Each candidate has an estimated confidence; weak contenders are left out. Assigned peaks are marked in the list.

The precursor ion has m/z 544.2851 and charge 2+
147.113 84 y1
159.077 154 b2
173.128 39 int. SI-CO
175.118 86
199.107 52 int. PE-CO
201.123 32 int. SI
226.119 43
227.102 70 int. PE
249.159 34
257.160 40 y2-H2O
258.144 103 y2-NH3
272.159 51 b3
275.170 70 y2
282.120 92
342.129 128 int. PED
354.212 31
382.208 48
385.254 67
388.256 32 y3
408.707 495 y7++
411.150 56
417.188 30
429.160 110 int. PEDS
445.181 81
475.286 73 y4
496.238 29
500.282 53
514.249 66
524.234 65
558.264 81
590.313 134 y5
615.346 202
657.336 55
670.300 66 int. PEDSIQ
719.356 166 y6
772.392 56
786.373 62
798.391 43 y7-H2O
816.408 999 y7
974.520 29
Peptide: TGLPEDSIQK (confident, 99%)
Modifications: none
Chemical formula: C46H78N12O18
Calculated monoisotopic mass: 1086.5557 Da
Precursor mass error: -0.1 ppm
Explained intensity: 70%
Neutral mass: 1086.556 Da
Order taken from the database: T1-G2
Probably co-isolated: SGHYIVEVKPQGVSK [z=3] - b3 282.12, b4 445.18, b5 558.26, y6 615.35, b6 657.34, b7 786.37

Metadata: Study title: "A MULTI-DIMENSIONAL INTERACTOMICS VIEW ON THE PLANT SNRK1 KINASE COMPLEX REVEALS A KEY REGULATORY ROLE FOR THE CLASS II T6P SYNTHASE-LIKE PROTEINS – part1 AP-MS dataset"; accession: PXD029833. The sample was sourced from Arabidopsis thaliana. Peptides were generated by digestion with trypsin.